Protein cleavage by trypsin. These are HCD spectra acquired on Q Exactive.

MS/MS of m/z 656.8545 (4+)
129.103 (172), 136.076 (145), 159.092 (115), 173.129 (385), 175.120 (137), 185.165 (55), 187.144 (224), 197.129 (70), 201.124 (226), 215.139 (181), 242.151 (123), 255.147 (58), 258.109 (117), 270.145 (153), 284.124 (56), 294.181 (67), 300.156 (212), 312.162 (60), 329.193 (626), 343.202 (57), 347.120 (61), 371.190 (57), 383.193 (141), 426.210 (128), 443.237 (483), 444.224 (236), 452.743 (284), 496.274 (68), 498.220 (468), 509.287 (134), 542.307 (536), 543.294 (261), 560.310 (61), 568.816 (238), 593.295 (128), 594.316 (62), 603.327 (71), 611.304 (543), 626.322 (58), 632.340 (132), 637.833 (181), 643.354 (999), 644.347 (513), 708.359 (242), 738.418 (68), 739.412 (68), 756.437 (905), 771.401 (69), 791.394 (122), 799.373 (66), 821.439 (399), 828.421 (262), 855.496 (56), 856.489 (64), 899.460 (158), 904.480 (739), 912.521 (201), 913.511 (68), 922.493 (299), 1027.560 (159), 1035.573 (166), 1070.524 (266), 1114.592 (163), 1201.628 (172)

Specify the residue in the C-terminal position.
Arginine (R).

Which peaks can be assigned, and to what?
- y1, 175.120
- y3, 329.193
- y4, 443.237
- y5, 542.307
- y6, 643.354
- y7, 756.437
- y8, 855.496
- y9, 912.521
- y10, 1027.560
- y11, 1114.592
- y12, 1201.628
- b5, 496.274
- b6, 611.304
- b7, 708.359
- b8, 821.439
- b9, 922.493
- b10, 1035.573
- y2-NH3, 255.147
- y3-NH3, 312.162
- y4-NH3, 426.210
- y6-NH3, 626.322
- y7-H2O, 738.418
- y7-NH3, 739.412
- b6-H2O, 593.295
- b9-H2O, 904.480
- SL-CO internal, 173.129
- LT-CO internal, 187.144
- LT-H2O internal, 197.129
- SL internal, 201.124
- LT internal, 215.139
- PAD internal, 284.124
- SSDG internal, 347.120
- PADV internal, 383.193
- PADVD internal, 498.220

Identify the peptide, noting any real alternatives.
IPADVDPLTITSSLSSDGVLTVNGPR
Assignment confidence: strong

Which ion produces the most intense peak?
Peak at m/z 643.354, assigned y6: the last 6 residues (TVNGPR), charge 1+.

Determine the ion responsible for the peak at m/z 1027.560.
The signal at m/z 1027.560 corresponds to y10, namely the last 10 residues (DGVLTVNGPR), charge 1+.

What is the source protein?
Alpha-crystallin B chain (CRYAB, P02511), residues 124 to 149.

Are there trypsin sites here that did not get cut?
Count: 0.